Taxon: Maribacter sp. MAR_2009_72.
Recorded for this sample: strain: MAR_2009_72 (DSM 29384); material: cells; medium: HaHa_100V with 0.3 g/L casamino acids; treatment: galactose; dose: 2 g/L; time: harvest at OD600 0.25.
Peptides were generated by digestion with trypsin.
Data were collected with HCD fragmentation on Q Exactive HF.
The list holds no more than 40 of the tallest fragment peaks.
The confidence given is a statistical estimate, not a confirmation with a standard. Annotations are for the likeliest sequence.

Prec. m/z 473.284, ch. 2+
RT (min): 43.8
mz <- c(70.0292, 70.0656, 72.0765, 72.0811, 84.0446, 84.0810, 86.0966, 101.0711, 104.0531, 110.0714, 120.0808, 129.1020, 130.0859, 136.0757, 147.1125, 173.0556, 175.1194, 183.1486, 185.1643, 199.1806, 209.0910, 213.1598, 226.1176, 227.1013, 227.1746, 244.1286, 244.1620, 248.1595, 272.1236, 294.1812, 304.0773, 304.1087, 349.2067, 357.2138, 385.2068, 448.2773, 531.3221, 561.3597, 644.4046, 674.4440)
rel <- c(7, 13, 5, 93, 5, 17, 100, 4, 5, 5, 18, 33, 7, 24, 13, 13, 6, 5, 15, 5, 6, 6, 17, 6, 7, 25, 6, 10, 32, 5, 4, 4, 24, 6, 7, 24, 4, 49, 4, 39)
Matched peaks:
* 147.11 = y1
* 248.16 = y2
* 349.21 = y3
* 448.28 = y4
* 561.36 = y5
* 674.44 = y6
* 173.06 = b2
* 272.12 = b3
* 385.21 = b4
* 129.10 = y1-H2O
* 130.09 = y1-NH3
* 244.13 = a3
* 357.21 = a4
* 185.16 = internal VI-CO
* 199.18 = internal IL-CO
* 213.16 = internal VI
* 227.17 = internal IL
* 72.08 = imm V
* 84.08 = imm K-NH3
* 86.10 = imm L/I
Proposed sequence: N[Deamidated]GVILVTTK - almost certain, 98%
Modified residues: deamidation on N1 | Elemental formula: C42H76N10O14 | Calculated mass: 944.5542 Da | Matched intensity: 77% | Neutral mass: 944.553 Da | Residues the ladder does not order: N1-G2